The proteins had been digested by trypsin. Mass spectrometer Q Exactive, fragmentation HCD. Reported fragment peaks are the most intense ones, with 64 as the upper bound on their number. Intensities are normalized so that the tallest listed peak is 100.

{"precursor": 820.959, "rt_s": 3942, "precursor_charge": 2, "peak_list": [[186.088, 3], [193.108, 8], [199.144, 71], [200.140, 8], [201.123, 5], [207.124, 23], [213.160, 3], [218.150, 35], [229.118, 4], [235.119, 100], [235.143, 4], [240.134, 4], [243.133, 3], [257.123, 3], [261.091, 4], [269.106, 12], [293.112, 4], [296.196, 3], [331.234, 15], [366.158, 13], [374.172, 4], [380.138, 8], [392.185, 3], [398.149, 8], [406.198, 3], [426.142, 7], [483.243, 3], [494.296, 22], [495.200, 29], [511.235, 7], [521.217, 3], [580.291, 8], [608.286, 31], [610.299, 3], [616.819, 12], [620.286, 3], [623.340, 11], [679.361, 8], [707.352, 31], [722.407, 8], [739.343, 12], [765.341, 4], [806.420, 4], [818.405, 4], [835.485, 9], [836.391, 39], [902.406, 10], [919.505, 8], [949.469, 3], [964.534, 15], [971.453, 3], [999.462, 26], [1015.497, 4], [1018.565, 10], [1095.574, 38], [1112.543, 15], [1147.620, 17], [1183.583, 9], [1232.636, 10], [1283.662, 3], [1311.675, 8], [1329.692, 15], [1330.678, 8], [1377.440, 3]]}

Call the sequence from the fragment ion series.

The neutral mass calculated from the precursor m/z 820.959 and charge 2+ is 1639.903 Da.

Reading from the C-terminal end, the y series starts at water plus a proton (19.018):
y2 218.150: +199.132 = tentatively A + K, order unknown
y3 331.234: +113.084 = L/I
y4 494.296: +163.062 = Y
y5 623.340: +129.044 = E
y6 722.407: +99.067 = V
y7 835.485: +113.078 = L/I
y8 964.534: +129.049 = E
y9 1095.574: +131.040 = M
y10 1232.636: +137.062 = H
y11 1329.692: +97.056 = P
The whole peptide (MH+) lies 311.22 above the last y ion, matching residues not identified by this step

Series: b; read from: N-terminus; start: a proton (1.007):
b2 199.144: +198.137 = maybe V + V
b(n) 806.420: +607.276 = residues not identified by this step
b(n) 919.505: +113.085 = L/I
b(n) 1018.565: +99.060 = V
b(n) 1147.620: +129.055 = E

Across the two ladders, b 199.144 to the complement of y 1329.692: 113.08 = L/I

What the steps support is [gap 198.137]LPHMELVEYL[gap 199.132]; they leave the rest open. L is written for L/I.

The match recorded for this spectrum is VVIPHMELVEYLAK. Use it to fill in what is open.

198.137 = VV (calculated 198.137)
199.132 = AK (calculated 199.132)
The whole peptide comes to 1639.901 Da, against 1639.903 measured.

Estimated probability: 99%
Assignments: 199.144 [b2]; 200.140 [y2-H2O]; 201.123 [y2-NH3]; 218.150 [y2]; 331.234 [y3]; 366.158 [internal PHM]; 374.172 [internal MEL]; 380.138 [internal HME-H2O]; 398.149 [internal HME]; 406.198 [internal EYL]; 494.296 [y4]; 495.200 [internal PHME]; 511.235 [internal HMEL]; 608.286 [internal PHMEL]; 616.819 [y10^2]; 623.340 [y5]; 707.352 [internal PHMELV]; 722.407 [y6]; 806.420 [b7]; 835.485 [y7]; 919.505 [b8]; 964.534 [y8]; 1018.565 [b9]; 1095.574 [y9]; 1147.620 [b10]; 1232.636 [y10]; 1311.675 [y11-H2O]; 1329.692 [y11]